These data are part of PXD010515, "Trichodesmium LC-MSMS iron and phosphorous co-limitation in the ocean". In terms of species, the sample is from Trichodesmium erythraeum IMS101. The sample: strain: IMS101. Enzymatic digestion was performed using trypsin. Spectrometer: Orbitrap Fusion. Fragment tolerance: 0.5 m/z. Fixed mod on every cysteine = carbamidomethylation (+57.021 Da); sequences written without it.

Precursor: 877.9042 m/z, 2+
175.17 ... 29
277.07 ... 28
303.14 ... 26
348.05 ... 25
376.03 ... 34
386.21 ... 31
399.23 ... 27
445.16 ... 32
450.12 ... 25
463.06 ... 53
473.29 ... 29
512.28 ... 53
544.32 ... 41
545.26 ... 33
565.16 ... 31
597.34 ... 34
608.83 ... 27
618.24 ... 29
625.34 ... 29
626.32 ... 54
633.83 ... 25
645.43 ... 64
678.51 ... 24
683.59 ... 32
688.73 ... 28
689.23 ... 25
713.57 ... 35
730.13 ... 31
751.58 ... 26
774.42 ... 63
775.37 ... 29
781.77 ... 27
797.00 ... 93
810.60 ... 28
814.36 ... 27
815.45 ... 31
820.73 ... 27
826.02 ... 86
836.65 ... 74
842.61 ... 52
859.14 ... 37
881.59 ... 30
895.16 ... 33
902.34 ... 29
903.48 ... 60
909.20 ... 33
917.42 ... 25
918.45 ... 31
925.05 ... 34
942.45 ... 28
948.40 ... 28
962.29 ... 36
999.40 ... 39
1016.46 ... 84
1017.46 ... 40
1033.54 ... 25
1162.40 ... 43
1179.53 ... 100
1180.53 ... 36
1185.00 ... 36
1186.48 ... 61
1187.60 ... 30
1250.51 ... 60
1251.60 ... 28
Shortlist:
1. IDM(+15.99)EAYNQETAGLQR (99%)
Modifications: oxidation on M3; Elemental formula: C72H115N21O28S; Calculated monoisotopic mass: 1753.7941 Da; Error: -0.2 ppm; Explained intensity: 30%; Backbone bonds with an ion: 11 of 14; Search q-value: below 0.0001; Source protein: Alpha-1,4 glucan phosphorylase (Tery_0218, Q119W7); Location: 832-846; Observed mass: 1753.794 Da
Matched peaks: 175.17 -> y1 | 303.14 -> y2 | 348.05 -> a3 | 376.03 -> b3 | 399.23 -> y3-NH3 | 473.29 -> y4 | 544.32 -> y5 | 645.43 -> y6 | 774.42 -> y7 | 775.37 -> y7 iso1 | 902.34 -> y8 | 1016.46 -> y9 | 1017.46 -> y9 iso1 | 1179.53 -> y10 | 1180.53 -> y10 iso1 | 1250.51 -> y11 | 1251.60 -> y11 iso1